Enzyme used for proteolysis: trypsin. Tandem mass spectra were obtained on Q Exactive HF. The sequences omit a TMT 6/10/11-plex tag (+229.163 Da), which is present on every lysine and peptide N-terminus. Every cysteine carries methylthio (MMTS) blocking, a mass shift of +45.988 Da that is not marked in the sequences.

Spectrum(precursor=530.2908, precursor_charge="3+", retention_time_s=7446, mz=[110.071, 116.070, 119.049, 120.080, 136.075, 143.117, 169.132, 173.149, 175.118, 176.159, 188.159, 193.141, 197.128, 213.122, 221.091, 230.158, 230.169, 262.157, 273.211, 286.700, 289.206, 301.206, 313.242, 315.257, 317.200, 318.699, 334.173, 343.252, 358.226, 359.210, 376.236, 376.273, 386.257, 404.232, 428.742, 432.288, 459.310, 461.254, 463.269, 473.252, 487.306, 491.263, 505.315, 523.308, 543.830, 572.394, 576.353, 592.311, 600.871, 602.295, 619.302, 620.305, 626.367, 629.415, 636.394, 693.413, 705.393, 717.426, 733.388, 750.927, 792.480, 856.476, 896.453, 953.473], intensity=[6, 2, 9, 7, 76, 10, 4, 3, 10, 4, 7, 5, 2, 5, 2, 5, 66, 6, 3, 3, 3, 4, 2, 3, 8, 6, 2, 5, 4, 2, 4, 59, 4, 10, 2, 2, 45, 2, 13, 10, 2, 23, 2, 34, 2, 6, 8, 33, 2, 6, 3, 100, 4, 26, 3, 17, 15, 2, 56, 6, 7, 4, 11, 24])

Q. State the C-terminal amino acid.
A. That is lysine (K).

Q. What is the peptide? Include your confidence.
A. SSSEIYGLM(ox)K
Estimated probability: 99%
Alternative assignments: none close

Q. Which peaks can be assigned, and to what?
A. y(1) 376.273, y(2) 523.308, y(2)^2 262.157, y(3) 636.394, y(3)^2 318.699, y(4) 693.413, y(5) 856.476, y(5)^2 428.742, b(1) 317.200, b(2) 404.232, b(3) 491.263, b(4) 620.305, b(5) 733.388, b(6) 896.453, b(7) 953.473, y(2)-CH4SO 459.310, y(2)-CH4SO^2 230.158, y(3)-CH4SO 572.394, y(3)-CH4SO^2 286.700, y(4)-CH4SO 629.415, y(5)-CH4SO 792.480, b(3)-H2O 473.252, b(4)-H2O 602.295, a(1) 289.206, a(2) 376.236, a(3) 463.269, a(4) 592.311, a(5) 705.393, int(YG) 221.091, int(IYG) 334.173, imm(Y) 136.075, cleaved tag 230.169

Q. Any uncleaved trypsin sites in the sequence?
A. Count: 0.

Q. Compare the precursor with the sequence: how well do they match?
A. Calc. m/z 530.2934, error -4.9 ppm.

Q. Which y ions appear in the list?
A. y1, y2, y3, y4 and y5.

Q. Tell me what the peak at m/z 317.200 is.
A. The peak at m/z 317.200 belongs to b(1), i.e. the first residue (S), charge 1+.